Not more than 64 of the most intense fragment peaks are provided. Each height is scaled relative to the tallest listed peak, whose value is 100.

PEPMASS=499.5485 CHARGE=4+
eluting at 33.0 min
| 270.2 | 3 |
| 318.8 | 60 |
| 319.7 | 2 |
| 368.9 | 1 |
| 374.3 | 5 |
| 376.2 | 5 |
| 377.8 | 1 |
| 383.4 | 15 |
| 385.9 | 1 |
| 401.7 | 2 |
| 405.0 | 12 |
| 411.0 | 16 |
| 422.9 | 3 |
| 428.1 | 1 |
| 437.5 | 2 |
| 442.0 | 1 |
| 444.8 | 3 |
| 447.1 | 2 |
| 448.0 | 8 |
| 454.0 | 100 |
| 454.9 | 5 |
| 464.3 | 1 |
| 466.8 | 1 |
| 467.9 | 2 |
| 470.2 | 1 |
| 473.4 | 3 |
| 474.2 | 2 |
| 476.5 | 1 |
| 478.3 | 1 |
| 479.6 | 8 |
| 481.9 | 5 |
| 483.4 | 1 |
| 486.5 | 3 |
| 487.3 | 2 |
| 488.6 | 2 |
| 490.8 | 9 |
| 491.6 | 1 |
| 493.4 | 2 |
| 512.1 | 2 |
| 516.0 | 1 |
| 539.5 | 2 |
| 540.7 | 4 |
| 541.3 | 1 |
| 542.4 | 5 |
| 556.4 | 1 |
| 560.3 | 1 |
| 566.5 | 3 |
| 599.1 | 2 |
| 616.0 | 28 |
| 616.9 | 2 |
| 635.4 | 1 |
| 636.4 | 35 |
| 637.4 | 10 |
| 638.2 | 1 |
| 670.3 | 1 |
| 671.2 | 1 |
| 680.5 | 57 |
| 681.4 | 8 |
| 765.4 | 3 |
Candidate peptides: {"K[+229.1629]K[+229.1629]EGETVEPYK[+229.1629]": "moderate, 80%", "[+229.1629]-KK[+229.1629]EGETVEPYK[+229.1629]": "very weak, 15%"}
The fragments leave the site open.
Source protein: ATP-dependent RNA helicase A (DHX9, Q08211)
Interpreted peaks (top candidate):
376.2 → y1
636.4 → y3
318.8 → y3^2
765.4 → y4
383.4 → y4^2
422.9 → b3^2
566.5 → b6^2
616.0 → b7^2
411.0 → b7^3
680.5 → b8^2
454.0 → b8^3
637.4 → y3 13C

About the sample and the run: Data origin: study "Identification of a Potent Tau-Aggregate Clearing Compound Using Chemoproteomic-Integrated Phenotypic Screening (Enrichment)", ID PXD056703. Sample species: Homo sapiens. Sample conditions: strain: SH-SY5Y; material: cell lysate; extract: streptavidin enrichment of probe-labelled proteins. The proteins underwent trypsin digestion. The mass spectrometer used was Orbitrap Fusion Lumos, with CID as the fragmentation method. Low-resolution MS/MS; allow 0.5 m/z on fragment masses.